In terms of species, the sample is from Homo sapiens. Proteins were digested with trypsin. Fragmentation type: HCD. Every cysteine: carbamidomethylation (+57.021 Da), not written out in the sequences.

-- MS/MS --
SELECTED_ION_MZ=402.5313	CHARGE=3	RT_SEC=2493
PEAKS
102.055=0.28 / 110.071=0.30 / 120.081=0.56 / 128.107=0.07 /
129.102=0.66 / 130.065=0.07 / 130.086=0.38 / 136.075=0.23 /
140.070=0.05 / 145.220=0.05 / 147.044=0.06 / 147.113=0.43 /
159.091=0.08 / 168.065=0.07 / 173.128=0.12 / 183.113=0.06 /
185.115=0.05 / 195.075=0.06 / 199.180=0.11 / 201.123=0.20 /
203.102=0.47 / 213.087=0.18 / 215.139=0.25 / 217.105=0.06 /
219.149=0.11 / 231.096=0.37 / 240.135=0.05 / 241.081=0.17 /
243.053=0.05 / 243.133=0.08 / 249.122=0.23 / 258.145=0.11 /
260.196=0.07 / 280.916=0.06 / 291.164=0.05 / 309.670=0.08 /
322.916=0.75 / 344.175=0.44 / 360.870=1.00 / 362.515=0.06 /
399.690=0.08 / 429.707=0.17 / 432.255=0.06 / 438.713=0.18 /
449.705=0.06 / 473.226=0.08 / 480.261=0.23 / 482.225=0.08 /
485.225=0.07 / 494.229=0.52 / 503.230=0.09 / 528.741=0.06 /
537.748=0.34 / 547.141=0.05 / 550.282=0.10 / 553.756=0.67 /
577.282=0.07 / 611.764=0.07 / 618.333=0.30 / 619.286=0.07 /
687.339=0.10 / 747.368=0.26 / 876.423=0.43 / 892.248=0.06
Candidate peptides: {"VTEQ(deam)EWREK": 0.99}
PTMs: deamidation on Q4 | Calculated monoisotopic mass: 1204.5724 Da | Species: Homo sapiens | Precursor neutral mass: 1204.572 Da | Order taken from the database: R7-E8
Assignments: Imm-E 102.055, y1-H2O 129.102, y1-NH3 130.086, y1 147.113, Imm-W 159.091, a2 173.128, b2-H2O 183.113, b2 201.123, y2-H2O 258.145, y4^2+ 309.670, y6-H2O^2+ 429.707, y3 432.255, y6^2+ 438.713, y7-H2O^2+ 494.229, y7^2+ 503.230, y8^2+ 553.756, y4 618.333, y5 747.368, y6 876.423